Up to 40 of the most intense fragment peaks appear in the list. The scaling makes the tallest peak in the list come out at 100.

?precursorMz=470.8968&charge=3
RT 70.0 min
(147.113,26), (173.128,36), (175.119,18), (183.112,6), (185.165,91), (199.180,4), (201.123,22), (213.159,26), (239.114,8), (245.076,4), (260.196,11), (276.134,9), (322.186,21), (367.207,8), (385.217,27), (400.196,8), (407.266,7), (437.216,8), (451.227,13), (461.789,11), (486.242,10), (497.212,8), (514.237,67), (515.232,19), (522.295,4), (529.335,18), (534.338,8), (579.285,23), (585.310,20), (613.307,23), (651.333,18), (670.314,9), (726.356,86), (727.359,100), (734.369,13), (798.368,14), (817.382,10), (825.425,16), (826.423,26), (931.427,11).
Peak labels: 147.113 -> y1, 260.196 -> y2, 400.196 -> b3, 407.266 -> y3, 486.242 -> a4, 497.212 -> b4-NH3, 514.237 -> b4, 522.295 -> y4, 585.310 -> a5, 613.307 -> b5, 651.333 -> y5, 734.369 -> y6-CH4SO, 798.368 -> y6
Putative IDs:
  NRENVM[Oxidation]EDFLK [very likely, 90%]
Error: +5.4 ppm
Intensity explained: 26%
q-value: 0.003
Protein's organism: Rattus norvegicus
Observed mass: 1409.669 Da

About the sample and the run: The analysed material came from Rattus norvegicus. Sample conditions: material: beta cell line (insulinoma cells); extract: anti-FLAG co-immunoprecipitate, on-bead tryptic digest. The protein sample was treated with trypsin for digestion. Spectra from Q Exactive, fragmentation method HCD.